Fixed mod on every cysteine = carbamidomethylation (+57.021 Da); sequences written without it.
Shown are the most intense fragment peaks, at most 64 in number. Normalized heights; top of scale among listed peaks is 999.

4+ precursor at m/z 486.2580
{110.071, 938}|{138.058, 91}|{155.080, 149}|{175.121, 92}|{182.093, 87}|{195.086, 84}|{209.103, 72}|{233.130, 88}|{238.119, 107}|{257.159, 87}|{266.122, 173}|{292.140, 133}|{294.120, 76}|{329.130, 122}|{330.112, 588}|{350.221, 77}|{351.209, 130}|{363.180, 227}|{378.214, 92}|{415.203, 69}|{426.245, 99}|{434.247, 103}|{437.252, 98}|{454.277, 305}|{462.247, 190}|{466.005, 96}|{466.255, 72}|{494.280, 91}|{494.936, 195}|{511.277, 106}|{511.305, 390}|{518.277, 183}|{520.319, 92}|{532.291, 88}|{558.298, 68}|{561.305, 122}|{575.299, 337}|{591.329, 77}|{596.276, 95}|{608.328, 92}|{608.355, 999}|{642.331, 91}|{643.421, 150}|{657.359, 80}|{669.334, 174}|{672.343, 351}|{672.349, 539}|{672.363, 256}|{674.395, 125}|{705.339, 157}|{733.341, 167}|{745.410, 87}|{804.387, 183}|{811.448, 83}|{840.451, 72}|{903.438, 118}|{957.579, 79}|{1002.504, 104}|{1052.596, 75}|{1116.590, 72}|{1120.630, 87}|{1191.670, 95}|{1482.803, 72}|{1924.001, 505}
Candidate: QAM[+15.9949]LPGHAVVLHPGPM[+15.9949]VR
Assignment confidence: 90%
Next best: n/a
Theoretical neutral mass: 1941.0077 Da
Bonds covered: 7 of 17
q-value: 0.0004
Observed mass: 1941.003 Da
Fragment ions: Imm-H 110.07, y1 175.12, b2-H2O 182.09, y2-NH3 257.16, internal GHA 266.12, internal PGH 292.14, b3-H2O 329.13, b3-NH3 330.11, internal VLH 350.22, internal PGHA 363.18, internal M[+15.9949]LPG 415.20, y4-CH4SO 454.28, internal PGHAV 462.25, y14³⁺ 494.94, y5-CH4SO 511.31, y4 518.28, b11-H2O²⁺ 558.30, y5 575.30, y6-CH4SO 608.36, y6 672.35, b7-H2O 733.34, y7-CH4SO 745.41, b8-H2O 804.39, b11-NH3 1116.59, y10 1120.63, y11 1191.67, y14 1482.80

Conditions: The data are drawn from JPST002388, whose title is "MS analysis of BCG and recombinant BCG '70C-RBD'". Proteins were digested with trypsin. The mass spectrometer used for acquisition was TripleTOF 5600.